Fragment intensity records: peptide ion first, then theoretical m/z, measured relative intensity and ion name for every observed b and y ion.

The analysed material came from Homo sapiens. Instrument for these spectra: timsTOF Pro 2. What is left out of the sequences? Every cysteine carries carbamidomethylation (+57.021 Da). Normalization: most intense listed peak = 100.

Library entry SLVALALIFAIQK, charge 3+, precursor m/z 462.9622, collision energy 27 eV
388.255 85 y3
459.293 79 y4
555.350 10 b6
606.361 100 y5
719.445 90 y6

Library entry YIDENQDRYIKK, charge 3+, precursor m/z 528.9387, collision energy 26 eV
275.208 6 y2
388.292 5 y3
392.182 6 b3
475.775 1 y7(2+)
521.224 4 b4
532.796 10 y8(2+)
551.355 2 y4
597.317 8 y9(2+)
599.262 2 b9(2+)
654.831 100 y10(2+)
707.456 6 y5
711.373 16 y11(2+)
822.483 5 y6
1034.454 4 b8
1308.654 2 y10

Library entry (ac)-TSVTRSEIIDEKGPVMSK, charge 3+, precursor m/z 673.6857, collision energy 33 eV
365.185 25 y3
373.715 39 y7(2+)
438.236 32 y8(2+)
458.740 31 b8(2+)
495.750 24 y9(2+)
515.282 24 b9(2+)
552.292 40 y10(2+)
561.307 28 y5
587.315 17 b5
608.834 26 y11(2+)
618.328 35 y6
673.355 40 y12(2+)
674.347 100 b6
701.365 26 b12(2+)
729.875 50 b13(2+)
746.423 21 y7
778.402 20 b14(2+)
794.922 37 y14(2+)
803.389 43 b7
827.936 22 b15(2+)
875.466 28 y8
893.456 23 b16(2+)
916.473 27 b8
938.496 22 y17(2+)
990.492 34 y9
1029.557 13 b9
1103.577 18 y10
1144.584 17 b10
1273.627 8 b11

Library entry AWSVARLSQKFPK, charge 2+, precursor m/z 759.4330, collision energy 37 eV
244.166 100 y2
258.124 13 b2
345.156 20 b3
391.234 44 y3
515.261 14 b5
519.329 14 y4
647.388 15 y5
671.362 18 b6
734.420 10 y6
784.446 15 b7
847.504 12 y7
871.478 31 b8
999.537 31 b9
1003.605 19 y8
1074.642 4 y9
1127.632 40 b10
1173.710 5 y10
1260.742 12 y11
1274.700 54 b11

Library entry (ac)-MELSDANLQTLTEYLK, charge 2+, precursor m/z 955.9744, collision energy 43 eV
260.197 24 y2
303.101 56 b2
416.185 100 b3
423.260 65 y3
503.217 51 b4
552.303 64 y4
618.244 26 b5
653.350 72 y5
689.281 47 b6
766.435 39 y6
803.324 27 b7
867.482 50 y7
916.408 36 b8
995.541 58 y8
1044.467 15 b9
1108.625 25 y9
1145.514 12 b10
1222.668 53 y10
1258.598 3 b11
1293.705 30 y11
1359.646 12 b12
1408.732 27 y12
1495.764 30 y13
1608.848 8 y14
1651.752 5 b14

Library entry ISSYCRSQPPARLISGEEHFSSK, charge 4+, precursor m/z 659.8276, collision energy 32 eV
321.177 82 y3
460.709 100 y8(2+)
468.245 68 y4
491.724 61 b8(2+)
758.888 76 b13(2+)
779.405 73 y14(2+)
827.931 80 y15(2+)
854.383 44 b7
920.411 24 y8
951.978 85 b17(2+)
982.441 41 b8
1016.499 53 b18(2+)

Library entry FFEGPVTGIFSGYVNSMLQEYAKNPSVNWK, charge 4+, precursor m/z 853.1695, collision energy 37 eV
295.144 43 b2
481.208 46 b4
578.261 10 b5
603.817 43 y10(2+)
677.329 38 b6
730.388 38 y6
732.367 55 y12(2+)
778.377 31 b7
788.910 46 y13(2+)
835.398 29 b8
844.431 42 y7
854.430 17 y14(2+)
897.946 100 y15(2+)
948.483 14 b9
954.967 29 y16(2+)
972.526 11 y8
1004.501 4 y17(2+)
1086.033 34 y18(2+)
1095.551 29 b10
1114.544 43 y19(2+)
1158.060 81 y20(2+)
1182.583 31 b11
1231.594 47 y21(2+)
1239.604 25 b12
1283.620 49 b23(2+)
1288.136 27 y22(2+)
1402.668 14 b13

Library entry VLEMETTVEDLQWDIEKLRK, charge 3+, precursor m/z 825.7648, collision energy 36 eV
342.202 25 b3
473.243 65 b4
544.393 52 y4
602.285 36 b5
608.346 60 y9(2+)
722.401 85 y11(2+)
786.923 71 y12(2+)
804.381 36 b7
886.981 29 y14(2+)
901.547 32 y7
937.505 96 y15(2+)
1002.026 62 y16(2+)
1032.492 66 b9
1067.546 100 y17(2+)
1132.067 26 y18(2+)
1188.609 41 y19(2+)

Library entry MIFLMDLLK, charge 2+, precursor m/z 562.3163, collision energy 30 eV
245.132 66 b2
260.197 37 y2
373.281 53 y3
392.200 21 b3
619.348 19 y5
732.432 39 y6
879.501 100 y7
992.585 38 y8

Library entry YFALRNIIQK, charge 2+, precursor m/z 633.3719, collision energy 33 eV
311.139 100 b2
651.361 77 b5
765.404 33 b6
771.484 43 y6
878.488 45 b7
955.605 45 y8
991.572 48 b8
1119.631 16 b9

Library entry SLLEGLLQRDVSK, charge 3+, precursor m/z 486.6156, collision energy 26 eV
234.145 59 y2
448.240 45 y4
508.298 63 y9(2+)
572.820 60 y10(2+)
604.341 50 y5
613.356 36 b6
629.362 100 y11(2+)
732.400 67 y6
845.484 33 y7
1015.589 31 y9